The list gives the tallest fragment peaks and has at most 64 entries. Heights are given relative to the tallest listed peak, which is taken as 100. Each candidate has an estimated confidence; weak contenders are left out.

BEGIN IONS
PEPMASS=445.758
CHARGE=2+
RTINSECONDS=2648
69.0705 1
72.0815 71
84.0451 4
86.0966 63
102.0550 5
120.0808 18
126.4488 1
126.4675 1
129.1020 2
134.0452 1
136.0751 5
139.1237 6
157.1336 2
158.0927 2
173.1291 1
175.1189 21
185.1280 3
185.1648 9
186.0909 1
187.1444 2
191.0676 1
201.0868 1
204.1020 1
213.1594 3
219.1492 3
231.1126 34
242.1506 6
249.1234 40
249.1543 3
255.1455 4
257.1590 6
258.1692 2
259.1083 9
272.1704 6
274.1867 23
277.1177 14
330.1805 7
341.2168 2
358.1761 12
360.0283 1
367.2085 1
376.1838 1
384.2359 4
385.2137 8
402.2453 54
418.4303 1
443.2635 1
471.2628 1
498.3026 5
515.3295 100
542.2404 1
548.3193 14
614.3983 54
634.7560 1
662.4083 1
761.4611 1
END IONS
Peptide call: EFVLQVR
Chance of being right: 99%
Runners-up: none found
Mods: none | Formula: C41H67N11O11 | Calculated monoisotopic mass: 889.5022 Da | Matched intensity: 82% | Cleavages seen: 6 of 6 | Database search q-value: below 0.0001 | From protein: Acetyl-coenzyme A synthetase (SMACR_04207, A0A8S8ZCQ0) | Protein positions: 595-601 | Species: Sordaria macrospora
Peaks accounted for:
immonium V: 72.0815
immonium E-H2O: 84.0451
immonium L/I: 86.0966
a1: 102.0550
immonium F: 120.0808
y1-NH3: 158.0927
y1: 175.1189
int(VL-CO): 185.1648
int(VL): 213.1594
int(LQ): 242.1506
a2: 249.1234
y2-NH3: 257.1590
y4^2: 258.1692
b2-H2O: 259.1083
y2: 274.1867
b2: 277.1177
int(VLQ): 341.2168
b3-H2O: 358.1761
b3: 376.1838
y3-H2O: 384.2359
y3: 402.2453
b4-H2O: 471.2628
y4-NH3: 498.3026
y4: 515.3295
y5: 614.3983
y6: 761.4611

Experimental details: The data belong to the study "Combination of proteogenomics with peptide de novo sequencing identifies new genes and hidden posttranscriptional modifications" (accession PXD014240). Sample species: Sordaria macrospora. Recorded for this sample: strain: R19027 (wild type); genotype: wild type; genome: PRJNA391581; material: mycelium; time: 7 days; medium: BMM liquid medium; method: trypsin digestion, pH 8. Peptides were generated by digestion with trypsin.